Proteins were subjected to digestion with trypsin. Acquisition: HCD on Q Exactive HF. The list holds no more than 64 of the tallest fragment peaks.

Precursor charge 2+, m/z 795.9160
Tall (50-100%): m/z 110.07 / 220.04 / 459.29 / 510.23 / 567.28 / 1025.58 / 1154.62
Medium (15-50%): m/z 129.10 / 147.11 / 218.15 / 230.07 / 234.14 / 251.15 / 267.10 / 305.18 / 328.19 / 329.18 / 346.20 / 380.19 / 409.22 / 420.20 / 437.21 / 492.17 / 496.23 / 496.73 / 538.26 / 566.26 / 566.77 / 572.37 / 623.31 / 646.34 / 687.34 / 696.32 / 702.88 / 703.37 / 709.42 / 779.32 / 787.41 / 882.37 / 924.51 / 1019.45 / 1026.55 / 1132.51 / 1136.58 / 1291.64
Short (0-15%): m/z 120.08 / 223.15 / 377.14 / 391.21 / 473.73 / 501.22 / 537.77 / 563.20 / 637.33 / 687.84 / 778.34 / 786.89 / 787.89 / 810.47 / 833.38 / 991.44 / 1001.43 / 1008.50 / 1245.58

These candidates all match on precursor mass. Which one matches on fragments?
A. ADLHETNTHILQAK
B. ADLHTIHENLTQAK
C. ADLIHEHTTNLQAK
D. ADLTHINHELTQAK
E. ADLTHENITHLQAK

Answer: A, ADLHETNTHILQAK. b and y ions with a match: 16 for A, 10 for B, 9 for C, 8 for D and 10 for E.

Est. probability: 0.99
Marked peaks: {"110.07": "imm H", "129.10": "y1-18", "147.11": "y1", "218.15": "y2", "223.15": "internal-LH-28", "251.15": "internal-LH", "329.18": "y3-17", "346.20": "y3", "409.22": "a4", "437.21": "b4", "459.29": "y4", "501.22": "b9-18^2+", "510.23": "b9^2+", "538.26": "a5", "566.26": "b5", "566.77": "b10^2+", "572.37": "y5", "623.31": "b11^2+", "637.33": "y11-18^2+", "646.34": "y11^2+", "687.34": "b12^2+", "702.88": "y12^2+", "787.41": "precursor-17^2+", "1001.43": "b9-18", "1019.45": "b9", "1025.58": "y9", "1154.62": "y10"}